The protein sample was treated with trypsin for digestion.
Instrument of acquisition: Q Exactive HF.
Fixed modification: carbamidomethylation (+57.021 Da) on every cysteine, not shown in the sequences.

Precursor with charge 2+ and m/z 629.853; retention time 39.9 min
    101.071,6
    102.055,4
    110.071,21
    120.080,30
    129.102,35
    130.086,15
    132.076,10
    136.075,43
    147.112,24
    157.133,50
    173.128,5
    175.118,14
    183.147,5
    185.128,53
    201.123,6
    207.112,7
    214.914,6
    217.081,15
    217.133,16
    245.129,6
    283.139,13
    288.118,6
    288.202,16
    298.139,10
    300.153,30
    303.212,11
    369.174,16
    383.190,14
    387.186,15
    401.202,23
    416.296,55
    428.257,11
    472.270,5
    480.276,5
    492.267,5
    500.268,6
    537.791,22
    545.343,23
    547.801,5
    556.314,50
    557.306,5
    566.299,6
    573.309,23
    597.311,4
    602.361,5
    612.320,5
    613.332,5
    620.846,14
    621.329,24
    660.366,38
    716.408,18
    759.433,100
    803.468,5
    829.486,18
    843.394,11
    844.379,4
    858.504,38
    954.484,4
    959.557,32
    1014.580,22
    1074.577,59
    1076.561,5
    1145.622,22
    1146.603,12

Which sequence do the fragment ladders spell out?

Converting the precursor at m/z 629.853 (2+) to neutral mass gives 1257.691 Da.

y series, C-terminal end first, starting from the mass of water plus a proton (19.018):
y1 147.112: +128.094 = K
y2 303.212: +156.100 = R
y3 416.296: +113.084 = L/I
y4 545.343: +129.047 = E
y5 660.366: +115.023 = D
y6 759.433: +99.067 = V
y7 858.504: +99.071 = V
y8 959.557: +101.053 = T
y9 1074.577: +115.020 = D
y10 1145.622: +71.045 = A
From the final y ion to the full peptide (MH+): 113.08 = L/I

The b-ion series, read from the N-terminus, with a start of 1.007 (one proton):
b2 185.128: +184.121 = maybe A + L/I; order not shown
b3 300.153: +115.025 = D
b4 401.202: +101.049 = T
b5 500.268: +99.066 = V
b(n) 843.394: +343.126 = a gap (residues unknown)
Gap between the last b ion and the whole peptide (MH+, less water): 397.29 = a gap (residues unknown)

The peptide comes out as IADTVVDEIRK, calculated mass 1257.693 Da. The steps do not tell L from I, so the letters chosen there are not shown by the ladders.

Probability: 99%
Peak annotations: Imm-E (102.055), y1-H2O (129.102), y1-NH3 (130.086), y1 (147.112), a2 (157.133), int(TV-CO) (173.128), b2 (185.128), int(TV) (201.123), int(DT) (217.081), int(ADT) (288.118), b3 (300.153), y2 (303.212), b4-H2O (383.190), int(ADTV) (387.186), b4 (401.202), y3 (416.296), y8++ (480.276), b5 (500.268), y9++ (537.791), y4 (545.343), b10-H2O++ (547.801), y10++ (573.309), parent-H2O++ (620.846), parent-NH3++ (621.329), y5 (660.366), y6 (759.433), b8 (843.394), y7 (858.504), y8 (959.557), y9 (1074.577), y10 (1145.622)